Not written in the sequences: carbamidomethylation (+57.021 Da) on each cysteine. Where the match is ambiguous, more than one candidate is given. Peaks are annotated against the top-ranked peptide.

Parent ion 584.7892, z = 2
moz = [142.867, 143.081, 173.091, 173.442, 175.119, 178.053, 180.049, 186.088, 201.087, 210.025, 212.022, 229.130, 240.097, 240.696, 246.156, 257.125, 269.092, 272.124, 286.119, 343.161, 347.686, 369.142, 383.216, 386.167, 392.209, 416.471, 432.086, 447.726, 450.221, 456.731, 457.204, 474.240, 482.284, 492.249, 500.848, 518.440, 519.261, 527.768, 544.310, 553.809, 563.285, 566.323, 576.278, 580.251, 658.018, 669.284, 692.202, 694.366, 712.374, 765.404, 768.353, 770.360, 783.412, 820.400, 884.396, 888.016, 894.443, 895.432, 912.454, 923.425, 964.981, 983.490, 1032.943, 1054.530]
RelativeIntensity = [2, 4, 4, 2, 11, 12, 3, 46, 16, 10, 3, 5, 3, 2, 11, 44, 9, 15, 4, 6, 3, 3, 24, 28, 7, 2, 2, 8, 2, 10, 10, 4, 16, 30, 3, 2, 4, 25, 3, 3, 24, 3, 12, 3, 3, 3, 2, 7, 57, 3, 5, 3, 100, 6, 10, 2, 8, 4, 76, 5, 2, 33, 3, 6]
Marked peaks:
175.119,y1
246.156,y2
383.216,y3
482.284,y4
712.374,y6
783.412,y7
392.209,y7++
912.454,y8
456.731,y8++
983.490,y9
492.249,y9++
1054.530,y10
527.768,y10++
186.088,b2
257.125,b3
386.167,b4
457.204,b5
923.425,b9
694.366,y6-H2O
347.686,y6-H2O++
765.404,y7-H2O
894.443,y8-H2O
895.432,y8-NH3
447.726,y8-H2O++
669.284,b7-H2O
768.353,b8-H2O
229.130,a3
576.278,p-NH3++
143.081,AA internal
173.091,AE-CO internal
201.087,AE internal
272.124,AAE internal
343.161,AAEA internal
Putative peptide: [Carbamyl]-AAAEAETVHAR
Probability correct: 90%
Close rivals: nothing close
Backbone bonds with an ion: 9 of 10 | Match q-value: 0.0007 | Protein match: Rubrerythrin (cbdbA358, A0A916KLW9) | Organism: Dehalococcoides mccartyi | Precursor neutral mass: 1167.564 Da

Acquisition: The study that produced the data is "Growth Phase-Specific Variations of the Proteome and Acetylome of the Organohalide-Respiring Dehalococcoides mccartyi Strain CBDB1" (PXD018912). Origin (species): Dehalococcoides mccartyi CBDB1. Conditions of this sample: strain: CBDB1; material: cells; medium: carbonate-buffered synthetic medium with acetate, hydrogen and 1,2,3-trichlorobenzene. The peptides result from digestion with trypsin.